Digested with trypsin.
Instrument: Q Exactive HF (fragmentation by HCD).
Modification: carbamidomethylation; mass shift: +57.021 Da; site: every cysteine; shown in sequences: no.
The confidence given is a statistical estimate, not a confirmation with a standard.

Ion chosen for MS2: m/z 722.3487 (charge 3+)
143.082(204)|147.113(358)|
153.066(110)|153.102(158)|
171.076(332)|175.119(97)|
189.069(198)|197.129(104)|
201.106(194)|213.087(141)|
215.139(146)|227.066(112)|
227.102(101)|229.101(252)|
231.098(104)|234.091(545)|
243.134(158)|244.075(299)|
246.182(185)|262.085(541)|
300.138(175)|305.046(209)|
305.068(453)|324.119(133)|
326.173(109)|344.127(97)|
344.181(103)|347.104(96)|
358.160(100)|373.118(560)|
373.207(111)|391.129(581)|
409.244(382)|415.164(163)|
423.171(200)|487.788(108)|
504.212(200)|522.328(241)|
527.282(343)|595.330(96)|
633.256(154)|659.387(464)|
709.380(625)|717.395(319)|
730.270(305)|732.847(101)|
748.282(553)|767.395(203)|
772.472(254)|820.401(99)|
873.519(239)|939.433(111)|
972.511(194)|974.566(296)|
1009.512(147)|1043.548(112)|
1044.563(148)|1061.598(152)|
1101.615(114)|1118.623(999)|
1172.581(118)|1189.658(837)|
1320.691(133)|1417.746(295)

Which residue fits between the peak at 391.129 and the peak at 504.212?
For a gap of 113.083, the match is leucine or isoleucine (L/I), with residue mass 113.084.

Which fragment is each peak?
ion	m/z
y1	147.113
y2	246.182
y3	409.244
y4	522.328
y5	659.387
y6	772.472
y7	873.519
y8	974.566
y8++	487.788
y9	1061.598
y10	1118.623
y11	1189.658
y11++	595.330
y12	1320.691
y13	1417.746
y13++	709.380
b2	262.085
b3	391.129
b4	504.212
b5	633.256
b6	748.282
y9-NH3	1044.563
b2-H2O	244.075
b3-H2O	373.118
b6-H2O	730.270
a2	234.091
internal-TI-H2O	197.129
internal-PM-CO	201.106
internal-DP	213.087
internal-TI	215.139
internal-PM	229.101
internal-TE	231.098
internal-EL	243.134
internal-PMA	300.138
internal-TEL-H2O	326.173
internal-DPM	344.127
internal-TEL	344.181
internal-LED	358.160
internal-DPMA	415.164

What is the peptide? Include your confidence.
- CTELEDPMAGSTTIHLYVK: 99%

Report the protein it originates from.
Macrophage colony-stimulating factor 1 receptor (Csf1r, P09581), residues 84 to 102.

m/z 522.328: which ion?
Peak at m/z 522.328, assigned y4: the last 4 residues (LYVK), charge 1+.

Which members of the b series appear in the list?
b2, b3, b4, b5 and b6.